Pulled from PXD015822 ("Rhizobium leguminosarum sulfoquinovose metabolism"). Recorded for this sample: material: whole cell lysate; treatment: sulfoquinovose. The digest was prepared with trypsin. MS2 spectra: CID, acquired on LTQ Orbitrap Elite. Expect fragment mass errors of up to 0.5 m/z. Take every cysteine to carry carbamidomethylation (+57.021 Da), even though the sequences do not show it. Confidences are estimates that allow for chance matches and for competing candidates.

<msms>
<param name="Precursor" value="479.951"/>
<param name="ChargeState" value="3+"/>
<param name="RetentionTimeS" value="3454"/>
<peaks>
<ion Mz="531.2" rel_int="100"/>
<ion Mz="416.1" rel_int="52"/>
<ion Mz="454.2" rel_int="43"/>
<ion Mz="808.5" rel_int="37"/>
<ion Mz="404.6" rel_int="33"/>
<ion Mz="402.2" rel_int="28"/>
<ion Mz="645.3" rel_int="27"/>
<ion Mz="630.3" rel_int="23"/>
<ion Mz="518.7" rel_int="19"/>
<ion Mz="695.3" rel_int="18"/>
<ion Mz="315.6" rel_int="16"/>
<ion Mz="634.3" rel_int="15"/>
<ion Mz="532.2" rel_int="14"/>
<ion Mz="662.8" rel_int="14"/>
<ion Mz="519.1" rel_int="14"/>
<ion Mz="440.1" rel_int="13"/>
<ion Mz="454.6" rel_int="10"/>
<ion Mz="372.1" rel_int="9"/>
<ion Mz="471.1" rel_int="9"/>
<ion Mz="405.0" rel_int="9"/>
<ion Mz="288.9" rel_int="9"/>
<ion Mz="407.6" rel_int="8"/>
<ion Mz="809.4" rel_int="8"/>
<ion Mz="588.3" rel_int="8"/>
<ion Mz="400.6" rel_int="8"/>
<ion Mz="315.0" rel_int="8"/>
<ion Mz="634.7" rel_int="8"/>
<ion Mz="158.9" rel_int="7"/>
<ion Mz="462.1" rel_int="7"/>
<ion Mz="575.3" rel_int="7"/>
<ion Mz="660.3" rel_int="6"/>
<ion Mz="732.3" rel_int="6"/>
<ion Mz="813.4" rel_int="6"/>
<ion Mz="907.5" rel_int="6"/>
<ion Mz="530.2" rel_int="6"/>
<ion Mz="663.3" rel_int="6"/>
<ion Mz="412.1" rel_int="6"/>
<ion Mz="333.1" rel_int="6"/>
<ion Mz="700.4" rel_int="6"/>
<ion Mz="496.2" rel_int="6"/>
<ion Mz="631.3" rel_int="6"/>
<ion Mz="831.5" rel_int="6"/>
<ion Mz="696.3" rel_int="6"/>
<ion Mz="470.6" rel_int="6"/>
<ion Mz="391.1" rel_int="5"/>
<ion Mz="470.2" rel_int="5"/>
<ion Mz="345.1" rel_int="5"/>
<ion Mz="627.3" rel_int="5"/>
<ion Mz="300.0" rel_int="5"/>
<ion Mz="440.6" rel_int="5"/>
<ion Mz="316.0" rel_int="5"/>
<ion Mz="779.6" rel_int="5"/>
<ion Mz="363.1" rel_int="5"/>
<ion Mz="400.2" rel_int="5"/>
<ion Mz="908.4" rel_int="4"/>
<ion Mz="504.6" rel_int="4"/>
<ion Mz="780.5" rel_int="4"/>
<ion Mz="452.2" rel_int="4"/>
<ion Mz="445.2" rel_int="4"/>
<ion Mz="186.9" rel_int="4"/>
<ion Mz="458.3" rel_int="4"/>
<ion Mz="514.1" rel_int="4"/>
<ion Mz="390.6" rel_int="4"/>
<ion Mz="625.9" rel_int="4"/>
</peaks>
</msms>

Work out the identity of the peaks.
288.9: y2
315.6: y5^2
372.1: y6^2
402.2: y3
404.6: b8^2
454.2: b9^2
518.7: b10^2
531.2: y4
532.2: y4 M+1
575.3: b11^2
630.3: y5
631.3: y5 M+1
634.3: y11^2
662.8: y12^2
695.3: b7
696.3: b7 M+1
808.5: b8
809.4: b8 M+1
907.5: b9
908.4: b9 M+1

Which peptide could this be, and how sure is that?
LGLKPGELVELNR (99%)

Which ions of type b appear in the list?
b7, b8, b9, b10 and b11.

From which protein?
Aldoketomutase (BMW22_19215, A0A1L3ZCV9, Rhizobium leguminosarum), residues 90 to 102; it is shared, with other genes numbering 7.

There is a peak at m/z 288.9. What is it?
The peak at m/z 288.9 is assigned to y2, which represents the last 2 residues (NR), charge 1+.